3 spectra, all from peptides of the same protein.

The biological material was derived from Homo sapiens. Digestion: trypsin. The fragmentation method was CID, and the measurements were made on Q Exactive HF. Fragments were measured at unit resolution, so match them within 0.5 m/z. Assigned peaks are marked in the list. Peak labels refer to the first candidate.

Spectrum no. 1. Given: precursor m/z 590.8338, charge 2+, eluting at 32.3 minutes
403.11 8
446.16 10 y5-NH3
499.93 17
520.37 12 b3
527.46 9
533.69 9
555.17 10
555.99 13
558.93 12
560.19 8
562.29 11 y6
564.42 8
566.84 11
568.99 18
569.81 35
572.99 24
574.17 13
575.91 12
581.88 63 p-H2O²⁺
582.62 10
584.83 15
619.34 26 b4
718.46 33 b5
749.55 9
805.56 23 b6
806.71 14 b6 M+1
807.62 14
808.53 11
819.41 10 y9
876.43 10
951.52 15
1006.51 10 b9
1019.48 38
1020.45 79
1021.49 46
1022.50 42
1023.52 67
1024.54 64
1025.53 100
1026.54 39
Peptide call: (tmtpro)-GSAVVSGGSR (0.99)

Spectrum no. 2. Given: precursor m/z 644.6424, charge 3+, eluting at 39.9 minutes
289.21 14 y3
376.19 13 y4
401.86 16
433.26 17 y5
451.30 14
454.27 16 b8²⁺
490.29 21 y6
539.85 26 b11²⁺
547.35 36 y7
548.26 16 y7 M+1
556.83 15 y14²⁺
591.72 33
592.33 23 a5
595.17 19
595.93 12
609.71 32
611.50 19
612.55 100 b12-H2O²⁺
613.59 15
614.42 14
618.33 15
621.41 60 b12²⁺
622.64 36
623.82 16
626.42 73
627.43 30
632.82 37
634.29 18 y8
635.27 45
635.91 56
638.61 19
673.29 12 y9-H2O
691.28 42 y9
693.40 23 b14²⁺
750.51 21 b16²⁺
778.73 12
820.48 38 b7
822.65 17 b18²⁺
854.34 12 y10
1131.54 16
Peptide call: (tmtpro)-SGGGGSISGGGYGSGGGSGGR (0.99)

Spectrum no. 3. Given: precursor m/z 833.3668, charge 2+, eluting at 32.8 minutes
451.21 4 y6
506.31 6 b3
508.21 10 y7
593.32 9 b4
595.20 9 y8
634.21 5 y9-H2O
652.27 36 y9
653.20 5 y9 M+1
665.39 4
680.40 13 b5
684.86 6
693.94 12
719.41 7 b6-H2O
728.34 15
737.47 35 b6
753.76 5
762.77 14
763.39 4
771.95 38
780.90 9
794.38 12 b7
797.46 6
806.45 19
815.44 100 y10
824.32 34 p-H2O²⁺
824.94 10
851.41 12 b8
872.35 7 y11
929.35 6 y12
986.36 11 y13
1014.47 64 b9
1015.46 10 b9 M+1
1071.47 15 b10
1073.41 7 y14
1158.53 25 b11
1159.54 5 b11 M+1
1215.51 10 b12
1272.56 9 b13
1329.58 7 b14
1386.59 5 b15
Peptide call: (tmtpro)-GGSSSGGGYGSGGGGSSS (0.99)

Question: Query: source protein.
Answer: Keratin, type II cytoskeletal 2 epidermal (KRT2, P35908).

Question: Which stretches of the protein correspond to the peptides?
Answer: GSAVVSGGSR (25-34), SGGGGSISGGGYGSGGGSGGR (552-572), GGSSSGGGYGSGGGGSSS (604-621).

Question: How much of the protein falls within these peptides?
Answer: Coverage by residue: 49 of 639 (8%).